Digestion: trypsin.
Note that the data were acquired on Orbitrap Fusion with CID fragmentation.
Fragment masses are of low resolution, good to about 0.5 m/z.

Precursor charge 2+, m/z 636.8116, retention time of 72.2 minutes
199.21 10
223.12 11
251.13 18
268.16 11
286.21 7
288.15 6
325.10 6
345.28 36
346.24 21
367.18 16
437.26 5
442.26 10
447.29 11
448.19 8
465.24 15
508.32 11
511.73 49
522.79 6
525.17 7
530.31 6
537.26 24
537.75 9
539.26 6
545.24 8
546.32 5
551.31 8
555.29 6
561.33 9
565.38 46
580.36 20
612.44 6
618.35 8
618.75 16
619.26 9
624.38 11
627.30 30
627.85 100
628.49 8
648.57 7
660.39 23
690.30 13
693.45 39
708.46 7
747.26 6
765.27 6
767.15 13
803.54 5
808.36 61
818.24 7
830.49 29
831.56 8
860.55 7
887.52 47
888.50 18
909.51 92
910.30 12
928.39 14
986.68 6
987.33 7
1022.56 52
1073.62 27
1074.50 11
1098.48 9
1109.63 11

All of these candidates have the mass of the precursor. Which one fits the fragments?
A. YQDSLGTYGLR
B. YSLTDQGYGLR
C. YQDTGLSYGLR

B = YSLTDQGYGLR. Count the b and y ions that match: 8 for A, 18 for B and 10 for C.

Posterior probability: 99%
Ion assignments: 627.85 (prec-H2O^2), 909.51 (y8), 808.36 (y7), 1022.56 (y9), 511.73 (y9^2), 565.38 (y5), 693.45 (y6), 345.28 (y3), 580.36 (b5), 251.13 (b2), 465.24 (b4), 928.39 (b8), 690.30 (b6-H2O), 223.12 (a2), 447.29 (b4-H2O), 1109.63 (y10), 508.32 (y4), 1098.48 (b10), 708.46 (b6), 765.27 (b7), 555.29 (y10^2), 288.15 (y2), 747.26 (b7-H2O), 437.26 (a4)